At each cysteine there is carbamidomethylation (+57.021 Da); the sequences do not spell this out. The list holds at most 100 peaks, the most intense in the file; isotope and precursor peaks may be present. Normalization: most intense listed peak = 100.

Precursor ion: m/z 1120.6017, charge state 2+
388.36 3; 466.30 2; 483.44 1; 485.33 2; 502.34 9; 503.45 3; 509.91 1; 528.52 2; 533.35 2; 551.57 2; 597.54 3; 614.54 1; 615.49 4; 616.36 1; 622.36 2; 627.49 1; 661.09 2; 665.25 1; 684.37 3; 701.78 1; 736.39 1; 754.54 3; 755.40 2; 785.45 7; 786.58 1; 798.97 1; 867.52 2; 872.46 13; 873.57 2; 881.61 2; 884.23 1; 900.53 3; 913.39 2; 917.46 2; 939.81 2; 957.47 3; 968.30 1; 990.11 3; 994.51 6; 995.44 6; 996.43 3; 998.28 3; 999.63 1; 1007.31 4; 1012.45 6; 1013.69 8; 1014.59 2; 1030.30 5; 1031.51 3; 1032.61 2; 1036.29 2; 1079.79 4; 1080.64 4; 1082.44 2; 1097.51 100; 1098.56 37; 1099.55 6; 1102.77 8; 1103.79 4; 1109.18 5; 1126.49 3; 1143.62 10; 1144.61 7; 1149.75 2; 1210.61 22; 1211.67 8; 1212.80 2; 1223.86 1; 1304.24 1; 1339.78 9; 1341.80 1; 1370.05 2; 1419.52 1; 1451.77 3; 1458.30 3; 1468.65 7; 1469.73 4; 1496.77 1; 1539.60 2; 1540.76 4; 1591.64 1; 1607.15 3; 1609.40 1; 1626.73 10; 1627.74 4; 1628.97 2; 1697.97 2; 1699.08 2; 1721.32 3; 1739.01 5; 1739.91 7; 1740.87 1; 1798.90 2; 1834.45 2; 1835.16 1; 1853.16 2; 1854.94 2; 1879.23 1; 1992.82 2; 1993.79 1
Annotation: 388.36 [y4], 502.34 [y5], 615.49 [y6], 785.45 [y8], 872.46 [y9], 1097.51 [y11], 1210.61 [y12], 1339.78 [y13], 1468.65 [y14], 1539.60 [y15], 1626.73 [y16], 1697.97 [y17], 1798.90 [y18], 1030.30 [b10], 1143.62 [b11], 1739.01 [b17], 1080.64 [y11-17], 1451.77 [y14-17], 684.37 [b7-17], 754.54 [b8-18], 1012.45 [b10-18], 1126.49 [b11-17], 503.45 [y5 isotope], 616.36 [y6 isotope], 786.58 [y8 isotope], 1098.56 [y11 isotope], 1144.61 [b11 isotope], 1211.67 [y12 isotope], 1469.73 [y14 isotope], 1627.74 [y16 isotope], 1699.08 [y17 isotope]
Match: LITNTASAEELPQSGLINGVGR
Estimated probability: 0.99
PTMs: none | Formula: C95H162N28O34 | Precursor error: +3.6 ppm | Matched intensity: 64% | Protein: Laccase (M408DRAFT_327727, A0A0C3ASH0) | Position in protein: 188-209 | Protein's organism: Serendipita vermifera

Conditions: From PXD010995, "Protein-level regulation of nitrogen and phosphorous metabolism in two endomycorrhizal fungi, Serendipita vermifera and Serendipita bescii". The origin of the sample is Serendipita vermifera MAFF 305830. Sample details: method: 2D LC-MS/MS, LTQ Orbitrap. Proteins were proteolysed with trypsin. Fragment m/z values are accurate only to about 0.5.